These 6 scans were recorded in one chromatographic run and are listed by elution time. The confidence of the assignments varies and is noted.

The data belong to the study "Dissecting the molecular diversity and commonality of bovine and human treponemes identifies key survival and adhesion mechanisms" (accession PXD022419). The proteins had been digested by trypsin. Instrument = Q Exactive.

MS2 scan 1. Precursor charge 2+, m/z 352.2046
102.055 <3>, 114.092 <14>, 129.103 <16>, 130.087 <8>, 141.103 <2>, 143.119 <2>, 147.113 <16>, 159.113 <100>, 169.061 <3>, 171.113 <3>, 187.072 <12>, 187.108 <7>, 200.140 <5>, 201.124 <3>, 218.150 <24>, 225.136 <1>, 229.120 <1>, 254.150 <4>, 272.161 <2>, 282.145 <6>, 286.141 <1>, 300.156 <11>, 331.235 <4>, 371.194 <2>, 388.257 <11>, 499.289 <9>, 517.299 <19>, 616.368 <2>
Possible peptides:
1) SVEGLAK	98%
Molecular formula: C30H54N8O11
Theoretical neutral mass: 702.3912 Da
Precursor mass error: +4.9 ppm
Protein: Pyruvate, phosphate dikinase (HMPREF9195_01459, A0AA87NQM2)
Measured neutral mass: 702.395 Da
Interpreted peaks: imm E = 102.055 | y1-H2O = 129.103 | y1-NH3 = 130.087 | GL-CO internal = 143.119 | y1 = 147.113 | a2 = 159.113 | EG-H2O internal = 169.061 | GL internal = 171.113 | EG internal = 187.072 | b2 = 187.108 | y2-H2O = 200.140 | y2-NH3 = 201.124 | y2 = 218.150 | VE internal = 229.120 | EGL-H2O internal = 282.145 | VEG internal = 286.141 | EGL internal = 300.156 | y3 = 331.235 | EGLA internal = 371.194 | y4 = 388.257 | y5-H2O = 499.289 | y5 = 517.299 | y6 = 616.368

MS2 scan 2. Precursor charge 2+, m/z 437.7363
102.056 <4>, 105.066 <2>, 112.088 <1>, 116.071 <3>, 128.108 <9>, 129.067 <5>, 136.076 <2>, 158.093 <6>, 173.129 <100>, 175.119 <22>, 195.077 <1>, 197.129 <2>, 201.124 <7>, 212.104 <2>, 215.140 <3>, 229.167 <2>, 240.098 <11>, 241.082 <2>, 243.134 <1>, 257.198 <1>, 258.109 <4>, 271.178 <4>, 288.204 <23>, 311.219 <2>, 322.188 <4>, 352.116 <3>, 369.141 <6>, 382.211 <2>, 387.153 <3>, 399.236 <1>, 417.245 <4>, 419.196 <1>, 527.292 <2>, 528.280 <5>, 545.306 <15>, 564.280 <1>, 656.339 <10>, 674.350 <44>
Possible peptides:
1) SIEQEIR	90%
Molecular formula: C36H63N11O14
Theoretical neutral mass: 873.4556 Da
Precursor mass error: +2.8 ppm
Protein: Pyruvate, phosphate dikinase (HMPREF9195_01616, A0AA87NSD1)
Measured neutral mass: 873.458 Da
Interpreted peaks: imm E = 102.056 | imm R-NH3 = 112.088 | y1-NH3 = 158.093 | a2 = 173.129 | y1 = 175.119 | b2 = 201.124 | IE-CO internal = 215.140 | EQ-H2O internal = 240.098 | IE internal = 243.134 | EQ internal = 258.109 | y2-NH3 = 271.178 | y2 = 288.204 | EQE-H2O internal = 369.141 | EQE internal = 387.153 | y3-H2O = 399.236 | y3 = 417.245 | y4-H2O = 527.292 | y4-NH3 = 528.280 | y4 = 545.306 | y5-H2O = 656.339 | y5 = 674.350

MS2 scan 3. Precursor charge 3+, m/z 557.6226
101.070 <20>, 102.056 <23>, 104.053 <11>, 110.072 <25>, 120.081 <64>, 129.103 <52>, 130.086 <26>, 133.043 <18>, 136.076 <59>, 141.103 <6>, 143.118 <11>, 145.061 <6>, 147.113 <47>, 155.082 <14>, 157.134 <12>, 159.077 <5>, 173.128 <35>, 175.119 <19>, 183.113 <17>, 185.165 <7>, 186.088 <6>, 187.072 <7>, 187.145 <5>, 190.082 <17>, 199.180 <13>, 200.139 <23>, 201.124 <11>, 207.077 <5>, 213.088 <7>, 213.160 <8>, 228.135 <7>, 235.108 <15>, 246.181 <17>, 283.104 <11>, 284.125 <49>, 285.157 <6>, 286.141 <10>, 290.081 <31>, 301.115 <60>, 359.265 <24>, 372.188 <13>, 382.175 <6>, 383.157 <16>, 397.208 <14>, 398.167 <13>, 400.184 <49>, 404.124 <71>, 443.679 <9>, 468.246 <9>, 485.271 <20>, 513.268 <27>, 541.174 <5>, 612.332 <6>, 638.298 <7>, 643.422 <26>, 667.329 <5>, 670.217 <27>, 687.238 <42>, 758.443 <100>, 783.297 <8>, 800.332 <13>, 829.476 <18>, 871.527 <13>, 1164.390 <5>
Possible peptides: no confident match
Measured neutral mass: 1669.846 Da

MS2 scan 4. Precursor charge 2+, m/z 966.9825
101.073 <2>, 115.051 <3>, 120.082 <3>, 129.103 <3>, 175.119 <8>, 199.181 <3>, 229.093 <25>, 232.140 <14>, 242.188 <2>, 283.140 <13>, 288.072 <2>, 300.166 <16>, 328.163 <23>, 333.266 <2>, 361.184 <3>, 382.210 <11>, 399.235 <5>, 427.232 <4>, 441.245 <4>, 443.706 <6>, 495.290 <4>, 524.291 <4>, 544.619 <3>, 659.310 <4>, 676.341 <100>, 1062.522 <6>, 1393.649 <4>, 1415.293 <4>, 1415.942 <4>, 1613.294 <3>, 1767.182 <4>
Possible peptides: no reliable match
Measured neutral mass: 1931.950 Da

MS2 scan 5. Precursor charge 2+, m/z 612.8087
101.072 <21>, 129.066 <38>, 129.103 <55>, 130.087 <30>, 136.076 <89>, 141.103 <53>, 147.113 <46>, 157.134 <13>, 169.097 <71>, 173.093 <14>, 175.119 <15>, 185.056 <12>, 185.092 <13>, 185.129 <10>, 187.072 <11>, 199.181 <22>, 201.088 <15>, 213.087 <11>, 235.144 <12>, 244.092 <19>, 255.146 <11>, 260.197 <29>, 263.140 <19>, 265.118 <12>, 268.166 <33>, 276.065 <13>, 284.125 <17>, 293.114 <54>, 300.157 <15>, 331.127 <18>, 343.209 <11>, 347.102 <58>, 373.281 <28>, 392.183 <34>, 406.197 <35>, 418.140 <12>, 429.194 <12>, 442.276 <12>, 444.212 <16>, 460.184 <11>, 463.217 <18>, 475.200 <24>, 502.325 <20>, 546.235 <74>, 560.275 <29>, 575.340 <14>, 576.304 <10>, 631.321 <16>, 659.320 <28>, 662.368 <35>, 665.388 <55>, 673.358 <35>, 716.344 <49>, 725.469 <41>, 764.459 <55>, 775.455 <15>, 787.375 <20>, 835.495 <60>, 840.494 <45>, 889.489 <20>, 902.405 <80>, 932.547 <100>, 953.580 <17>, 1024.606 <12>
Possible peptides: unidentified
Measured neutral mass: 1223.603 Da
Seems to contain ions of: KAC[+57.0215]DALGADPAVYELLK (3+, m/z 611.99): y1 = 147.113 | y2 = 260.197 | y3 = 373.281 | b4 = 475.200 | y4 = 502.325 | b5 = 546.235 | b6 = 659.320 | y5 = 665.388 | b7 = 716.344 | y6 = 764.459 | b8 = 787.375 | y7 = 835.495 | b9 = 902.405 | y8 = 932.547

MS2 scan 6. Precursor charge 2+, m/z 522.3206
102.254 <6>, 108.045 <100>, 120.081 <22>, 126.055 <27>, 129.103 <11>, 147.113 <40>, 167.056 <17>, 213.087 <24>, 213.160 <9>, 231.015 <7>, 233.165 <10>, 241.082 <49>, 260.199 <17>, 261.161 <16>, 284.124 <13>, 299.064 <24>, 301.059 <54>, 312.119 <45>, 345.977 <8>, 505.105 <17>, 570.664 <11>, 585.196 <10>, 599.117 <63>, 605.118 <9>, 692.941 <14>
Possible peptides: no confident match
Measured neutral mass: 1042.627 Da